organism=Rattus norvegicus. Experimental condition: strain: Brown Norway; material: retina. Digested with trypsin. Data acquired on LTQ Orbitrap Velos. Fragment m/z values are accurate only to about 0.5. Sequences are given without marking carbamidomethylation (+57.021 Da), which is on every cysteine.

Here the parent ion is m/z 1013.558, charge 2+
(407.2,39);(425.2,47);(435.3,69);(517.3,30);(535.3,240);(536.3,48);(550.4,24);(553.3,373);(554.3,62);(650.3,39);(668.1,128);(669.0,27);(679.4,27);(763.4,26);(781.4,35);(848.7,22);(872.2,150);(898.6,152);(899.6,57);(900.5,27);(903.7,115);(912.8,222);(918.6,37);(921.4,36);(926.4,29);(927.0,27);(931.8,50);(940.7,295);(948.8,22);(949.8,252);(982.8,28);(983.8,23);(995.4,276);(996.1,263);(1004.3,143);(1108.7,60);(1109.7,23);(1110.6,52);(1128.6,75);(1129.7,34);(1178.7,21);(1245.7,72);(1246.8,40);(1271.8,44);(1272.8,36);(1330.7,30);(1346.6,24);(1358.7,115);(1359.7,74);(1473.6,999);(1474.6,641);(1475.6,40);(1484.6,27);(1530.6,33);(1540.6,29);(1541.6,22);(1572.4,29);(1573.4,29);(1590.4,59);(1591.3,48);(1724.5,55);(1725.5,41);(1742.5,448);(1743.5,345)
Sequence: SDILLSLRPLHIDGPDHK
Probability correct: 99%
Other contenders: -
Monoisotopic mass: 2025.1007 Da; Explained intensity: 77%; Bonds covered: 10 of 17; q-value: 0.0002; From protein: Beta-crystallin B3 (Crybb3, P02524); Residues: 98-115; Species: Rattus norvegicus; Neutral mass: 2025.101 Da; Order not fixed by the main ion series: S1-D2, S6-R8, G14-D16
Assigned peaks: 553.3 = y5, 668.1 = y6, 781.4 = y7, 918.6 = y8, 1128.6 = y10, 1484.6 = y13, 912.8 = y16++, 898.6 = b8, 995.4 = b9, 1108.7 = b10, 1245.7 = b11, 1358.7 = b12, 1473.6 = b13, 1742.5 = b16, 872.2 = b16++, 940.7 = b17++, 535.3 = y5-H2O, 650.3 = y6-H2O, 763.4 = y7-H2O, 1110.6 = y10-H2O, 903.7 = y16-H2O++, 1004.3 = p-H2O++, 554.3 = y5 M+1, 669.0 = y6 M+1, 899.6 = b8 M+1, 1109.7 = b10 M+1, 1129.7 = y10 M+1, 1246.8 = b11 M+1, 1359.7 = b12 M+1, 1474.6 = b13 M+1, 1743.5 = b16 M+1